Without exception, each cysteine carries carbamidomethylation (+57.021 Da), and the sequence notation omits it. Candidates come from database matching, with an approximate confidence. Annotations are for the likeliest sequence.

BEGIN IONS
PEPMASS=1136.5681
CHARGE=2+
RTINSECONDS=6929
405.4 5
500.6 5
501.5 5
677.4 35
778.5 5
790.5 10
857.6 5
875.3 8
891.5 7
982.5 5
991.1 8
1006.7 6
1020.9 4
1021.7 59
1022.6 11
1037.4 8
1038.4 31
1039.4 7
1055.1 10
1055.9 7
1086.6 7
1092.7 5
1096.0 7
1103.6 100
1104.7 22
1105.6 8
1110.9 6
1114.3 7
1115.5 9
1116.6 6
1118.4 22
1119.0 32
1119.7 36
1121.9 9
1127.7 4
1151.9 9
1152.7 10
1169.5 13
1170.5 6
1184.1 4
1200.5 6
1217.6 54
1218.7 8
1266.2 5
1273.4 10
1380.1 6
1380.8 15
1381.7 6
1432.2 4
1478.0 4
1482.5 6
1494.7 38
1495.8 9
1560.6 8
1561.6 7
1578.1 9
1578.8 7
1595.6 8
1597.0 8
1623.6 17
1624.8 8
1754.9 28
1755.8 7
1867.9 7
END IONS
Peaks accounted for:
mz,ion
677.4,y6+
790.5,y7+ +I
891.5,y8+ +T
1103.6,y10+ +PD
1217.6,y11+ +N
1380.8,y12+ +Y
1494.7,y13+ +N
1623.6,y14+ +E
1754.9,y15+ +M
1867.9,y16+ +I
991.1,y17++ +L
405.4,b3+ +QYL
778.5,b6+ +IME
1169.5,b9+ +NYN
1482.5,b12+ +PDT
1595.6,b13+ +I
1086.6,y10-NH3+
1200.5,y11-NH3+
875.3,b7-NH3+
1037.4,b8-H2O+
1038.4,b8-NH3+
1578.8,b13-NH3+
1127.7,precursor-H2O++
1039.4,b8-NH3+ isotope
1104.7,y10+ isotope
1170.5,b9+ isotope
1218.7,y11+ isotope
1495.8,y13+ isotope
1624.8,y14+ isotope
1755.8,y15+ isotope
Likeliest peptide: QYLIMENYNPDTIFNGIVK
How sure: 99%
Modifications: none
Intensity explained: 58%
Backbone bonds with an ion: 11 of 18
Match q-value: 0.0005
Source protein: Protein DOA1 (DOA1, P36037)
Residues: 471-489
Neutral mass: 2271.122 Da
Order not fixed by the main ion series: Q1-Y2, P10-D11, F14-K19

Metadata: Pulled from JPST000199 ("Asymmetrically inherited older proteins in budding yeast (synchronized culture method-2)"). The biological material was derived from Saccharomyces cerevisiae. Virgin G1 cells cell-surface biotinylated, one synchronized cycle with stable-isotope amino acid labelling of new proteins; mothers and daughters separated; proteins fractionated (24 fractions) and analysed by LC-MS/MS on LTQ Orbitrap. Sample details: run type: fraction series; material: daughter cells; time: one synchronized cell cycle from virgin G1 cells; fraction: 4. Proteins were cut into peptides with trypsin. Mass spectrometer used: LTQ Orbitrap. Fragment m/z values are accurate only to about 0.5.